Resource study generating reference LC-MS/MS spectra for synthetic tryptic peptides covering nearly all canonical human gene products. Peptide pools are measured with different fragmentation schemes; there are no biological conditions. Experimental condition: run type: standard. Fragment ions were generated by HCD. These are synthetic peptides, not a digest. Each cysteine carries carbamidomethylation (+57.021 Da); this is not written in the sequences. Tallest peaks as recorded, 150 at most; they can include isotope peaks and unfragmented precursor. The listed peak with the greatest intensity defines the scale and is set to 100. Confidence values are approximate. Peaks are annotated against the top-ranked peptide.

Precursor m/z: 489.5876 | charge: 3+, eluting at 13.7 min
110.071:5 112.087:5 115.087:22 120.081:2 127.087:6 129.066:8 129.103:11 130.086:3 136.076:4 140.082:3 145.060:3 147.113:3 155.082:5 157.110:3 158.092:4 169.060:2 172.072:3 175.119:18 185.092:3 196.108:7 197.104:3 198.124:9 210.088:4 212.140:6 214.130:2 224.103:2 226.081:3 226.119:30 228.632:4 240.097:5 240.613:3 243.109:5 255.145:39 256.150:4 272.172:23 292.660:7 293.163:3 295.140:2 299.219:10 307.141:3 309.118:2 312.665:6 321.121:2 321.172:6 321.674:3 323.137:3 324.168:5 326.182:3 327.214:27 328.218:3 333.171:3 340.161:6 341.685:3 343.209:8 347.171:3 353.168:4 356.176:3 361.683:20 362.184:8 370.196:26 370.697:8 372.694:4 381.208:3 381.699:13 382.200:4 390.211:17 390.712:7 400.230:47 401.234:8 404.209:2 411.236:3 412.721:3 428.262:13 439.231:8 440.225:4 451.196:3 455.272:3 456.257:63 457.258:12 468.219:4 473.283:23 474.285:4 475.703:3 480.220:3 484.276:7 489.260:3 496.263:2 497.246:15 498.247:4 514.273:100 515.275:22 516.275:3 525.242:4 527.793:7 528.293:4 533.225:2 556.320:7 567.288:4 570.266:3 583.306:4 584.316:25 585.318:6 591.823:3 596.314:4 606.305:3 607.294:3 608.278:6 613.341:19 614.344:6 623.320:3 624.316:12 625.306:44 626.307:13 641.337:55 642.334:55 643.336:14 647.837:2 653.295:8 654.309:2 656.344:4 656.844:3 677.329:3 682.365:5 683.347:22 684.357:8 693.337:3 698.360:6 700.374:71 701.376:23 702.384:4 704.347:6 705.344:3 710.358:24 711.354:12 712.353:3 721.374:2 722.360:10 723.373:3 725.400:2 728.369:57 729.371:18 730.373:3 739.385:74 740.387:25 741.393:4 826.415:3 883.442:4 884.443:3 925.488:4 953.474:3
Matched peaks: 112.087 = immonium R-NH3, 129.066 = int. GA, 145.060 = int. GS, 157.110 = y1-H2O, 158.092 = y1-NH3, 172.072 = int. NG, 175.119 = y1, 185.092 = int. SP, 197.104 = b2-NH3, 198.124 = int. PQ-CO, 214.130 = b2, 226.119 = int. PQ, 228.632 = b4++, 243.109 = int. QN, 255.145 = y2-NH3, 256.150 = y2-NH3 isotope, 272.172 = y2, 292.660 = b5++, 293.163 = b5++ isotope, 299.219 = a3, 321.172 = b6++, 321.674 = b6++ isotope, 326.182 = y3-NH3, 327.214 = b3, 328.218 = b3 isotope, 340.161 = int. PQN, 343.209 = y3, 356.176 = b7-NH3++, 361.683 = y7-NH3++, 362.184 = y7-NH3++ isotope, 370.196 = y7++, 370.697 = y7++ isotope, 400.230 = y4, 401.234 = y4 isotope, 404.209 = b8-H2O++, 428.262 = a4, 439.231 = b4-NH3, 456.257 = b4, 457.258 = b4 isotope, 468.219 = int. PQNGA, 497.246 = y5-NH3, 498.247 = y5-NH3 isotope, 514.273 = y5, 515.275 = y5 isotope, 516.275 = y5 2nd isotope, 556.320 = a5, 567.288 = b5-NH3, 584.316 = b5, 585.318 = b5 isotope, 613.341 = a6, 614.344 = a6 isotope, 623.320 = b6-H2O, 624.316 = b6-NH3, 625.306 = y6-NH3, 626.307 = y6-NH3 isotope, 641.337 = b6, 642.334 = y6, 643.336 = y6 isotope, 700.374 = a7, 701.376 = a7 isotope, 702.384 = a7 2nd isotope, 710.358 = b7-H2O, 711.354 = b7-H2O isotope, 712.353 = b7-H2O 2nd isotope, 722.360 = y7-NH3, 728.369 = b7, 729.371 = b7 isotope, 730.373 = b7 2nd isotope, 739.385 = y7, 740.387 = y7 isotope, 741.393 = y7 2nd isotope, 826.415 = y8, 883.442 = y9, 884.443 = y9 isotope, 925.488 = a9, 953.474 = b9
Shortlist:
* RGLEQGSPQNGAPR, 0.99
Calculated monoisotopic mass: 1465.7386 Da
Mass error: +1.6 ppm
Bonds covered: 12 of 13